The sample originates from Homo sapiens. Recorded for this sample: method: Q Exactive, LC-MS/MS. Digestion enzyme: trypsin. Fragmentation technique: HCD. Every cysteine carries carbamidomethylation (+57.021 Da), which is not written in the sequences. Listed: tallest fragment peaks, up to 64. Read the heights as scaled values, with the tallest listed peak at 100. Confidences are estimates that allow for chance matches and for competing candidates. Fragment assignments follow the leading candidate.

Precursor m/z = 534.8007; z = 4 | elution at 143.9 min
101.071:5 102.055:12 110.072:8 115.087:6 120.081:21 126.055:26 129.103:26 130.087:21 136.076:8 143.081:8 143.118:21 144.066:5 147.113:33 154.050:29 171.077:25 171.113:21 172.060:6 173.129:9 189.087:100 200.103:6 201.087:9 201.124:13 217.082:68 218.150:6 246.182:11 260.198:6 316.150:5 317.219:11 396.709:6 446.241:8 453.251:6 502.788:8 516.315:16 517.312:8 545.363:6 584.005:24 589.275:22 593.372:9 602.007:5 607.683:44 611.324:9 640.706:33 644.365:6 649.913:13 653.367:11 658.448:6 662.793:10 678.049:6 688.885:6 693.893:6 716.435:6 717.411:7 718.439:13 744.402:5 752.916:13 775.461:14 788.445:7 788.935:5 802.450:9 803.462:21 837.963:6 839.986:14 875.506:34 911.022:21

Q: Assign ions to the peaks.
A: 147.113 = y1; 246.182 = y2; 317.219 = y3; 516.315 = y5; 716.435 = y7; 803.462 = y8; 593.372 = y11 2+; 649.913 = y12 2+; 718.439 = y13 2+; 775.461 = y14 2+; 517.312 = y14 3+; 839.986 = y15 2+; 875.506 = y16 2+; 584.005 = y16 3+; 911.022 = y17 2+; 607.683 = y17 3+; 640.706 = y18 3+; 217.082 = b2; 316.150 = b3; 129.103 = y1-H2O; 130.087 = y1-NH3; 189.087 = a2; 115.087 = int(AA-CO); 143.081 = int(AA); 143.118 = int(VA-CO); 171.113 = int(VA); 173.129 = int(LS-CO); 200.103 = int(AQ); 201.087 = int(AE); 201.124 = int(LS); 101.071 = immonium Q; 102.055 = immonium E; 110.072 = immonium H

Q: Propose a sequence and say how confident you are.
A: SEVAAENHLRLLSTVAQAVK (prob. 0.99)

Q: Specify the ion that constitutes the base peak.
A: At m/z 189.087: a2, corresponding to the first 2 residues (SE), charge 1+, minus CO.